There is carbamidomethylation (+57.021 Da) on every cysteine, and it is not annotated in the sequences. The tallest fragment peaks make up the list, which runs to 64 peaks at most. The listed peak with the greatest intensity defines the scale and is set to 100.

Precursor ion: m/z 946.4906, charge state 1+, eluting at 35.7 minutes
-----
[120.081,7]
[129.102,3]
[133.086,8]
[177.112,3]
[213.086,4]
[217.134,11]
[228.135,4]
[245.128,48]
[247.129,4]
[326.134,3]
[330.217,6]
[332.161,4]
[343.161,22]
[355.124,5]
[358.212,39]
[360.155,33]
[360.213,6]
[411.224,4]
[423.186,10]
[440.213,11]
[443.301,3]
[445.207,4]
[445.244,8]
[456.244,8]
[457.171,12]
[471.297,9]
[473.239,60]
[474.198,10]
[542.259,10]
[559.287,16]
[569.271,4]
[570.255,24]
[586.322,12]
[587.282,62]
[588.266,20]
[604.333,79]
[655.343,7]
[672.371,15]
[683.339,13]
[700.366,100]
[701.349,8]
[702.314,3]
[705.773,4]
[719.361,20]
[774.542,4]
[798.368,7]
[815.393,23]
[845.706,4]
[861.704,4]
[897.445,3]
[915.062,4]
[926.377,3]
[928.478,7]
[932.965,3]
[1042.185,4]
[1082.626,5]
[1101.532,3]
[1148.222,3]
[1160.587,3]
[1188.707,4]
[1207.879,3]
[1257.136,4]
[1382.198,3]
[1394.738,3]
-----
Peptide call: INDPFIDL
Conf.: 98%
Elemental formula: C44H67N9O14
Calculated mass: 945.4807 Da
Mass error: +2.7 ppm
Explained intensity: 78%
Backbone bonds with an ion: 6 of 7
Organism: Homo sapiens
Observed mass: 945.483 Da
Peak assignments: [(120.081, "imm F"), (213.086, "DP internal"), (217.134, "PF-CO internal"), (228.135, "b2"), (245.128, "PF internal"), (247.129, "y2"), (343.161, "b3"), (358.212, "PFI internal"), (360.155, "DPF internal"), (360.213, "y3"), (423.186, "b4-NH3"), (440.213, "b4"), (473.239, "DPFI internal"), (474.198, "NDPF internal"), (559.287, "a5"), (569.271, "b5-H2O"), (570.255, "b5-NH3"), (586.322, "y5-H2O"), (587.282, "b5"), (604.333, "y5"), (672.371, "a6"), (683.339, "b6-NH3"), (700.366, "b6"), (701.349, "y6-H2O"), (719.361, "y6"), (798.368, "b7-NH3"), (815.393, "b7"), (928.478, "p-H2O")]

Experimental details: Taxonomy: Homo sapiens. Recorded for this sample: strain: A375; material: melanoma cells; genotype: wild type; extract: MHC class I immunopeptides (mild acid elution); method: Orbitrap Astral, data dependent acquisition. Undigested sample; no protease applied. The data were collected using HCD fragmentation.